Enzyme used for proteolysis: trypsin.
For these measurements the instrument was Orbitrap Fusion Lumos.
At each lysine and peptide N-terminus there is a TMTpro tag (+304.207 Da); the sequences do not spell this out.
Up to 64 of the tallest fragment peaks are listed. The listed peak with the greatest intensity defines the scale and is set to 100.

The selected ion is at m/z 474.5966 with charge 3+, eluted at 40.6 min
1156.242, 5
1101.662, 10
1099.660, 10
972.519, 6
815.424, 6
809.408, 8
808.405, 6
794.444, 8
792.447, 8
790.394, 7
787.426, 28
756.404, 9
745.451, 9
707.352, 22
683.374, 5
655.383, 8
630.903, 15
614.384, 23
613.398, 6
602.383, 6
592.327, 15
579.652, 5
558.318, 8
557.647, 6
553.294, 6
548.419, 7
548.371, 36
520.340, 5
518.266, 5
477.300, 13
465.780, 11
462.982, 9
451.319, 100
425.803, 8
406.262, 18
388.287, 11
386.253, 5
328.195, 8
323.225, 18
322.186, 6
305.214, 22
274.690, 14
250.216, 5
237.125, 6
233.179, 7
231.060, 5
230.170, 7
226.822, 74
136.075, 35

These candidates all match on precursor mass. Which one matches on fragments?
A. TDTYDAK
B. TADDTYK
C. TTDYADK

Choose B, TADDTYK. Per candidate, the matched b and y ions number 2 for A, 7 for B and 2 for C.

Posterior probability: 0.99
Peak assignments:
ion	m/z
immonium Y	136.075
whole tag	305.214
b1	406.262
y1	451.319
b2	477.300
b3	592.327
y2	614.384
b4	707.352
b5-18	790.394
b5	808.405